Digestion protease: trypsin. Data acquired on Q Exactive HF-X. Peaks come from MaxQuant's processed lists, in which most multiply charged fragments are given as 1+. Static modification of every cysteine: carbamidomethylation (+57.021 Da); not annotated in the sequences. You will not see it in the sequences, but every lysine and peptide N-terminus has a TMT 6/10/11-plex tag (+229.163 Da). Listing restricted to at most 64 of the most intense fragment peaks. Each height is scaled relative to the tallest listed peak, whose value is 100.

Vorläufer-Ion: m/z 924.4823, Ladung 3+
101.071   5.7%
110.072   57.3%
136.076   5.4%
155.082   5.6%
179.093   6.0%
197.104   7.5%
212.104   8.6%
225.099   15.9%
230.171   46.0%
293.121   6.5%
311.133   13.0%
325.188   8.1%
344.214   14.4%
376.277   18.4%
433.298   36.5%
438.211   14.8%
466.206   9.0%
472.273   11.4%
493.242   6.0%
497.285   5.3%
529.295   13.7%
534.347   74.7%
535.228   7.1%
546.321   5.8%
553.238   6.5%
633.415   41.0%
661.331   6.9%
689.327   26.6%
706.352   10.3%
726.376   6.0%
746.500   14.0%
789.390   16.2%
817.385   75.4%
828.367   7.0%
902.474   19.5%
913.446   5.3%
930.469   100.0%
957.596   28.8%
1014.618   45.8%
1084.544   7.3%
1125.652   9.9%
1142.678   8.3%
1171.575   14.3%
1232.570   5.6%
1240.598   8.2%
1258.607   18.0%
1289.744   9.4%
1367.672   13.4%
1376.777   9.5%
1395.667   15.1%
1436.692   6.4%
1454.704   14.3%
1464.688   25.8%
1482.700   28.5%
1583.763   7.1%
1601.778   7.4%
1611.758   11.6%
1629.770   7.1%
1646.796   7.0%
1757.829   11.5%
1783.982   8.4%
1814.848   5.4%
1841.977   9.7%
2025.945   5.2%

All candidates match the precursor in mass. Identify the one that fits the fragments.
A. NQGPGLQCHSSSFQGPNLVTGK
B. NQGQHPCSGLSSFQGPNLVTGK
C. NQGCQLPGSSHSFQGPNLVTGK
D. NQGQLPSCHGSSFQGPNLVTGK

NQGCQLPGSSHSFQGPNLVTGK, listed as C. The number of matched b and y ions is 20 for A, 19 for B, 26 for C and 19 for D.

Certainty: 99%
Peak annotations:
101.071 imm(Q)
110.072 imm(H)
155.082 internal PG
197.104 internal SH-CO
212.104 internal PN
225.099 internal SH
230.171 tag ion
325.188 internal PNL
344.214 b1
376.277 y1
433.298 y2
466.206 internal PGSSH
472.273 b2
529.295 b3
534.347 y3
553.238 internal PGSSHS
633.415 y4
661.331 a4
689.327 b4
746.500 y5
789.390 a5
817.385 b5
902.474 a6
913.446 b6-NH3
930.469 b6
957.596 y7
1014.618 y8
1084.544 b8
1125.652 y9-NH3
1142.678 y9
1171.575 b9
1240.598 b10-H2O
1258.607 b10
1289.744 y10
1367.672 a11
1376.777 y11
1395.667 b11
1454.704 a12
1464.688 b12-H2O
1482.700 b12
1601.778 a13
1611.758 b13-H2O
1629.770 b13
1757.829 b14
1814.848 b15
1841.977 y16
2025.945 b17